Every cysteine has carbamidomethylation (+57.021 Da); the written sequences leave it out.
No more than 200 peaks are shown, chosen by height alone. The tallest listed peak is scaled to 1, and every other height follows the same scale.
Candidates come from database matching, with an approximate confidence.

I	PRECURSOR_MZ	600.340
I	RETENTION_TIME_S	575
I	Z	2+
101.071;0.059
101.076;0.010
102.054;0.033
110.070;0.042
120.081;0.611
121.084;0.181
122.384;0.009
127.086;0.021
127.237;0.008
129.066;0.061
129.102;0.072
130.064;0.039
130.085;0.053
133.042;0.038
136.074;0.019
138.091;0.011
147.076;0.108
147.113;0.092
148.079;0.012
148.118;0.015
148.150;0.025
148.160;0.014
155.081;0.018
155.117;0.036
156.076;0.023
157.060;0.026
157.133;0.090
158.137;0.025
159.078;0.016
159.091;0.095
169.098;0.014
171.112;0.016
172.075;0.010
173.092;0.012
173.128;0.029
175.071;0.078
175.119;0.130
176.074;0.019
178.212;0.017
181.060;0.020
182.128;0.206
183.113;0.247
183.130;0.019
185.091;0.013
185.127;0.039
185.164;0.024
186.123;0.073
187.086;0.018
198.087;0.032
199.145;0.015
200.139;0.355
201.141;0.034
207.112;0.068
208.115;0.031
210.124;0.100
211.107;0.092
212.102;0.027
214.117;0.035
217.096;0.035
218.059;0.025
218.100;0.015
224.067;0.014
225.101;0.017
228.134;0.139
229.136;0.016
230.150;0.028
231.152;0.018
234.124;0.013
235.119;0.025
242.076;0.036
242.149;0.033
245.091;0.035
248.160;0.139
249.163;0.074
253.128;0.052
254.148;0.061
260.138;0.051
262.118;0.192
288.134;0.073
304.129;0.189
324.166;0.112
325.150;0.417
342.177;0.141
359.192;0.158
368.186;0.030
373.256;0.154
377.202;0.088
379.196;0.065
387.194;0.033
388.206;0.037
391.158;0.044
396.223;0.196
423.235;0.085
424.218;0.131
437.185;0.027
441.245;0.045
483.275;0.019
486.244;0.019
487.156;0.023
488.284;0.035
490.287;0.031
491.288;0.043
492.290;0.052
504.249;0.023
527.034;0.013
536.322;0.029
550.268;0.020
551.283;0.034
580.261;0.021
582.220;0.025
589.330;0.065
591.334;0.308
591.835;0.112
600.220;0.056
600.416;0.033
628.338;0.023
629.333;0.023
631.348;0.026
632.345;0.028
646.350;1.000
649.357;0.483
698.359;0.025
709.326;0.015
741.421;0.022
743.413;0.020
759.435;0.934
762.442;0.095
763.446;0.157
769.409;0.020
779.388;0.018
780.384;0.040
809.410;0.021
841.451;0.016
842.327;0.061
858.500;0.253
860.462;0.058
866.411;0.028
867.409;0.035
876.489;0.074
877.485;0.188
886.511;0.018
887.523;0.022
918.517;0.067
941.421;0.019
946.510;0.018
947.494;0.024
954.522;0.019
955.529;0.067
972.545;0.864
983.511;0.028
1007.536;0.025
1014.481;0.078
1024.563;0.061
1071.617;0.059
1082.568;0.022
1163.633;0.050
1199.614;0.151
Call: QVNVLGTDVVR
Confidence in the match: 0.99
Not ruled out: none
Modified residues: none
Chemical formula: C51H90N16O17
Observed mass: 1198.665 Da
Fragment assignments: a1 101.071 | int GT 159.078 | int LG 171.112 | y1 175.119 | int VN-CO 186.123 | int VV 199.145 | a2 200.139 | a2 M+1 201.141 | b2-H2O 210.124 | b2-NH3 211.107 | int VN 214.117 | b2 228.134 | b2 M+1 229.136 | b3-H2O 324.166 | b3-NH3 325.150 | b3 342.177 | y3 373.256 | b4-H2O 423.235 | b4-NH3 424.218 | b4 441.245 | y4 488.284 | b5-H2O 536.322 | y5 589.330 | prec-H2O²⁺ 591.334 | prec-H2O²⁺ M+1 591.835 | y6-H2O 628.338 | y6 646.350 | y7-H2O 741.421 | y7 759.435 | b8-H2O 809.410 | y8 858.500 | y9 972.545 | y10 1071.617

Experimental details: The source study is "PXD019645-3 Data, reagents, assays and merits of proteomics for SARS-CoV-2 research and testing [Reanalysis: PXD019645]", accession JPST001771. The sample: material: cells. enzyme=trypsin. The instrument in this experiment was Orbitrap Fusion Lumos.